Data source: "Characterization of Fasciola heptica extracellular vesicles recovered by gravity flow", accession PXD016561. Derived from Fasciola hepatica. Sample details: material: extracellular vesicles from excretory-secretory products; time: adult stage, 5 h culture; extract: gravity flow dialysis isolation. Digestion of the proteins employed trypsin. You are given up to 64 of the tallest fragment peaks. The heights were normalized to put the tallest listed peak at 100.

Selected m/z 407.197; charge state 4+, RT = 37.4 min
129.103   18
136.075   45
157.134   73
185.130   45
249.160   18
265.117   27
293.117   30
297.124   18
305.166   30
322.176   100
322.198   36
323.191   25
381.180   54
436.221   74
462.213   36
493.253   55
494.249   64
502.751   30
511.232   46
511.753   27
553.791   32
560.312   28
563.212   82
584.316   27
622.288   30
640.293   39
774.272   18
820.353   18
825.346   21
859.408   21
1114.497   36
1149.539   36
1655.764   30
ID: AIYEQDRQEGNFR 90%
Modifications: none | Matched intensity: 29% | From protein: ATP-binding cassette sub-family D member 4 (D915_008838, A0A4E0R2E0) | Position in protein: 210-222 | Taxon: Fasciola hepatica | Residues whose order the peaks leave open: A1-I2, Y3-E4, Q5-Q8, G10-R13
Peak identities: immonium Y (136.075) | a2 (157.134) | b2 (185.130) | y2-NH3 (305.166) | y4 (493.253) | b8^2+ (502.751) | y5 (622.288) | b7-NH3 (859.408) | y9 (1149.539)